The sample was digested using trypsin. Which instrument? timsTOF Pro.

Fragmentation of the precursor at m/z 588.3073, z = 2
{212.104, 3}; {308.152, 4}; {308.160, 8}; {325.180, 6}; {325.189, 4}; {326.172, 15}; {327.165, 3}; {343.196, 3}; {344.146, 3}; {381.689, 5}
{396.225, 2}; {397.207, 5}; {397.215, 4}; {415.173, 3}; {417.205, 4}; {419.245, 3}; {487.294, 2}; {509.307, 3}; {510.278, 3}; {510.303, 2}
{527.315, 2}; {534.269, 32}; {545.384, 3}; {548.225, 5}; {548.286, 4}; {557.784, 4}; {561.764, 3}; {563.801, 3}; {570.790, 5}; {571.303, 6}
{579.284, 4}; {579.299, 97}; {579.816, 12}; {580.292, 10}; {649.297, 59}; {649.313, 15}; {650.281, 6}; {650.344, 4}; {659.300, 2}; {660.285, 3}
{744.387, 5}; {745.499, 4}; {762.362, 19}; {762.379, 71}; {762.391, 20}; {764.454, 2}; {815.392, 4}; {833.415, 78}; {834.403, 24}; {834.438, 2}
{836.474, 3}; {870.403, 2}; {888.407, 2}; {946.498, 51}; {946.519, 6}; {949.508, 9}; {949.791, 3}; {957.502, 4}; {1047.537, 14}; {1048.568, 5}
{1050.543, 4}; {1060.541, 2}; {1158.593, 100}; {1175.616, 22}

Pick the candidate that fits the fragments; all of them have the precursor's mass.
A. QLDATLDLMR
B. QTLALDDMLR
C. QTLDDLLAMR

B
Counting the matched b and y ions gives 3 for A, 11 for B and 4 for C.

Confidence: 99%
Identified fragments: 579.299 is parent-H2O++ | 833.415 is y7 | 762.379 is y6 | 649.297 is y5 | 946.498 is y8 | 534.269 is y4 | 326.172 is b3-NH3 | 1047.537 is y9 | 397.207 is b4-NH3 | 381.689 is y6++ | 325.189 is b3-H2O | 344.146 is int. LDD | 343.196 is b3 | 212.104 is b2-H2O | 419.245 is y3 | 509.307 is b5-H2O | 888.407 is b8 | 396.225 is b4-H2O | 527.315 is b5 | 870.403 is b8-H2O